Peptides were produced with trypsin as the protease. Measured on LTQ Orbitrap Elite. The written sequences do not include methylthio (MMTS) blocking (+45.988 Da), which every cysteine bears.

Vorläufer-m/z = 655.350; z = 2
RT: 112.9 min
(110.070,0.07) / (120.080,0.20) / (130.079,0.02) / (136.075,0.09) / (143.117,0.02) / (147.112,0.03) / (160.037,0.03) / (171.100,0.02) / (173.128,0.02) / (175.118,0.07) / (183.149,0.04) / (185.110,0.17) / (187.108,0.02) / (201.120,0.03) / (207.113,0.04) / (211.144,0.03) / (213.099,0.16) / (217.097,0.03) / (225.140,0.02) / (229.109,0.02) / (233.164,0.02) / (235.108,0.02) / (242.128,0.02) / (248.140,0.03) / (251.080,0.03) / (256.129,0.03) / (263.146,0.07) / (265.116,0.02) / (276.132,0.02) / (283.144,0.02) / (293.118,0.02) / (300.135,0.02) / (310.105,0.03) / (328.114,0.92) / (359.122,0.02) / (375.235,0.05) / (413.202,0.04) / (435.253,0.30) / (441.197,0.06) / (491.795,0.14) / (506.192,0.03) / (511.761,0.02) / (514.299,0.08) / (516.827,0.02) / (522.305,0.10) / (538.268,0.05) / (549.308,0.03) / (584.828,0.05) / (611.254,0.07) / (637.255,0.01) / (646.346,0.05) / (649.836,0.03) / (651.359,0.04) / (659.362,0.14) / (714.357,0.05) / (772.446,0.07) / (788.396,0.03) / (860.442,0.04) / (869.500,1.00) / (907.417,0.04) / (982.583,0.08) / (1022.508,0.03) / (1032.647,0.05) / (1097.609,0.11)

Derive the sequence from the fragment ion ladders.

With a charge of 2+, the precursor at m/z 655.350 amounts to 1308.685 Da as a neutral molecule.

y ions read from the C-terminal end; the starting point is water plus a proton (19.018):
y1 175.118: +156.100 = R
y3 375.235: +200.117 = a gap that could be L/I + S, or T + V
y4 522.305: +147.070 = F
y5 659.362: +137.057 = H
y6 772.446: +113.084 = L/I
y7 869.500: +97.054 = P
y8 982.583: +113.083 = L/I
y9 1097.609: +115.026 = D
End of the y ladder to MH+: 212.08 = a gap that could be D + P

b ions, from the N-terminus, starting at a proton (1.007):
b? 328.114: +327.107 = an unread stretch
b? 441.197: +113.083 = L/I
b? 788.396: +347.199 = an unread stretch

Together the steps give [gap 212.08]DLPLHF[gap 200.117]R, with each open stretch written as its mass. I and L are not distinguished.

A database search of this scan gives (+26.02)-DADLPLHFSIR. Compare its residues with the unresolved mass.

(+26.02)-DA accounts for the 212.08 gap (calc. 212.080).
SI accounts for the 200.117 gap (calc. 200.116).
The peptide's calculated mass is 1308.683 Da.

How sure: 85%
Fragment matches: 110.070 [imm. H], 120.080 [imm. F], 175.118 [y1], 183.149 [int(LP-28)], 207.113 [int(FS-28)], 211.144 [int(LP)], 217.097 [int(FS-18)], 235.108 [int(FS)], 310.105 [b3-18], 328.114 [b3], 375.235 [y3], 413.202 [a4], 435.253 [y7^2+], 441.197 [b4], 491.795 [y8^2+], 522.305 [y4], 549.308 [y9^2+], 584.828 [y10^2+], 646.346 [prec-18^2+], 659.362 [y5], 772.446 [y6], 788.396 [b7], 869.500 [y7], 982.583 [y8], 1097.609 [y9]